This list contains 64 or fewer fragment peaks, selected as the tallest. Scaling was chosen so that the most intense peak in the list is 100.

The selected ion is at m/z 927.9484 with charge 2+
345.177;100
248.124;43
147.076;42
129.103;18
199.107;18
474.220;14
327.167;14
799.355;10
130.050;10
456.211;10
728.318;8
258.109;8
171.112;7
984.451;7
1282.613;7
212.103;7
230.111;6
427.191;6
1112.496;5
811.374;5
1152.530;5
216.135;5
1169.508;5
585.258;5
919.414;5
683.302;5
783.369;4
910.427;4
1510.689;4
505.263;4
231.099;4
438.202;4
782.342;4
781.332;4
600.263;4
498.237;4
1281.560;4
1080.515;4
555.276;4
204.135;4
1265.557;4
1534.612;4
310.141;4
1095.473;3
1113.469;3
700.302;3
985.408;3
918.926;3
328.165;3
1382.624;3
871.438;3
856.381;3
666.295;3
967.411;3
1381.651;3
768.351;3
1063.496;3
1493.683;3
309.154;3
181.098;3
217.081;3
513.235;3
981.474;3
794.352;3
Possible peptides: {"VSDPNSQAGQQGLVEPTQ": "99%"}
Molecular formula: C76H123N23O31
Theoretical neutral mass: 1853.8755 Da
Bond coverage: 13 of 17
Matched peaks: y1 (147.076) | y2 (248.124) | y3 (345.177) | y4 (474.220) | y8 (871.438) | b5 (513.235) | b6 (600.263) | b7 (728.318) | b8 (799.355) | b9 (856.381) | b10 (984.451) | b11 (1112.496) | b12 (1169.508) | b13 (1282.613) | b14 (1381.651) | b15 (1510.689) | y1-NH3 (130.050) | y2-H2O (230.111) | y2-NH3 (231.099) | y3-H2O (327.167) | y4-H2O (456.211) | y5-H2O (555.276) | b8-H2O (781.332) | b8-NH3 (782.342) | b10-NH3 (967.411) | b11-NH3 (1095.473) | b13-NH3 (1265.557) | b15-NH3 (1493.683) | precursor-H2O 2+ (918.926) | precursor-NH3 2+ (919.414) | GL internal (171.112) | PT-H2O internal (181.098) | PT internal (199.107) | PN internal (212.103) | PNSQ internal (427.191)

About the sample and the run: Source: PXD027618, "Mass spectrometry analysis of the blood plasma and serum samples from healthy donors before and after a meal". Derived from Homo sapiens. Recorded for this sample: material: blood serum; clinical group: healthy; extract: endogenous peptides (below 10 kDa ultrafiltrate, C18 desalted). Which protease was used? None; the peptides were measured undigested. Data acquired on Q Exactive HF.